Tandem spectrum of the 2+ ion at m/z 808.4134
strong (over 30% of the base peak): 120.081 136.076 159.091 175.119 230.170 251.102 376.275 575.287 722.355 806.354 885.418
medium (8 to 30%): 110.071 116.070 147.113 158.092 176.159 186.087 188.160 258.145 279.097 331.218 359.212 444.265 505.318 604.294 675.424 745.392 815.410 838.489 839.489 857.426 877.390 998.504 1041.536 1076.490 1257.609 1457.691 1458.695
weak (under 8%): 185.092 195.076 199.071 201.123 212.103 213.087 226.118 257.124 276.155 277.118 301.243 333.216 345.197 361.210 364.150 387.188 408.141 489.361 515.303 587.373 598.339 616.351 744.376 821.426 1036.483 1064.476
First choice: [+229.1629]-ETDFYLQSVER
ID confidence: 99%
Mods: a TMT 6/10/11-plex tag on the N-terminus
Mass error: +1.9 ppm
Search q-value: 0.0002
Protein match: Activator of basal transcription 1 (ABT1, Q9ULW3)
Position in protein: 181-191
Species: Homo sapiens
Precursor neutral mass: 1614.812 Da
Order not shown by the fragments: T2-D3, Q7-E10
Explained peaks: 230.17: cleaved tag; 136.08: imm Y; 120.08: imm F; 175.12: y(1); 575.29: b(3); 885.42: b(5); 722.36: b(4); 1041.54: y(8); 359.21: b(1); 331.22: a(1); 158.09: y(1)-NH3; 998.50: b(6); 1257.61: y(10); 857.43: a(5); 364.15: int TDF

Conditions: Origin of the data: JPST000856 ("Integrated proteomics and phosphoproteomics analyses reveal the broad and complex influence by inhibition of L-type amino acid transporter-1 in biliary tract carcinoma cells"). Species sampled: Homo sapiens. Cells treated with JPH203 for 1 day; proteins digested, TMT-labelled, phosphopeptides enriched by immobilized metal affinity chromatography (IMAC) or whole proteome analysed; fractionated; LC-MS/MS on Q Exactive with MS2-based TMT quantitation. Conditions of this sample: strain: KKU-100; material: biliary tract cancer cells; extract: whole proteome. Peptides were generated by digestion with trypsin. Instrument = Q Exactive.